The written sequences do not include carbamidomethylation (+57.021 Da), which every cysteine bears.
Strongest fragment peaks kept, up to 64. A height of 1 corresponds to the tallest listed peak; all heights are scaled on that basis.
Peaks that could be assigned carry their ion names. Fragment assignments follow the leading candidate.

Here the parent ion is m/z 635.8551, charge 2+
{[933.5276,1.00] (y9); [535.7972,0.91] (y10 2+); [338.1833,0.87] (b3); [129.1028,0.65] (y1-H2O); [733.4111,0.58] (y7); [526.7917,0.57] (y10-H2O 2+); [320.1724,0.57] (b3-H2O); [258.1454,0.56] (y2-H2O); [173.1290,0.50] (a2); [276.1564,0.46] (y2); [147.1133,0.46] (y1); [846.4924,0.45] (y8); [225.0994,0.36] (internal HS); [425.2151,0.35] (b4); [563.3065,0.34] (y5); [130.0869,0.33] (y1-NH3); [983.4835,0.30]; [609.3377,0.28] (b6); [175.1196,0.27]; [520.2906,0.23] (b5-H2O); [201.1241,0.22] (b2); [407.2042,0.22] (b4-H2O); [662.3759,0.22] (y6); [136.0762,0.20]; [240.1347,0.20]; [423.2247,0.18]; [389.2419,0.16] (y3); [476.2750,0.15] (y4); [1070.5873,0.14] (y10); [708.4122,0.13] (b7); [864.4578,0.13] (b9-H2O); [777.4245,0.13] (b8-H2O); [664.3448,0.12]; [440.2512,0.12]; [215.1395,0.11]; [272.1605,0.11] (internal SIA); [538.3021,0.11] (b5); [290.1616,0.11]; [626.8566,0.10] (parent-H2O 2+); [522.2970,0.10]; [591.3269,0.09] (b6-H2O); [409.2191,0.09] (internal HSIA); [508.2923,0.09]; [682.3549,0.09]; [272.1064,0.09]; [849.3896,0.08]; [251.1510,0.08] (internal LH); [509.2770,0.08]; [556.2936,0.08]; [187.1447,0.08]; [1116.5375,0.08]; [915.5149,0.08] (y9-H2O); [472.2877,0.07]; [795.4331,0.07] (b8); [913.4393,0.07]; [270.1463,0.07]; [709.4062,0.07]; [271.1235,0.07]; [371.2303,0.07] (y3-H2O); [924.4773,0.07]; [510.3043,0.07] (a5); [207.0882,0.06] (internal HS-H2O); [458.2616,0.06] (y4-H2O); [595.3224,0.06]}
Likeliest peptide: SLHSIAVSSIQ(deam)K, probability 99%
PTMs: deamidation on Q11
Share of listed intensity explained: 81%
Bond coverage: 10 of 11
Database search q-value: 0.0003
From protein: Gap junction alpha-8 protein (GJA8, P48165)
Stretches of unproven order: S1-L2

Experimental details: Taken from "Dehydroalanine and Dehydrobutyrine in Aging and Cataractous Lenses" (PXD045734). This one is from Homo sapiens. Protease: trypsin. MS2 spectra: HCD, acquired on Q Exactive.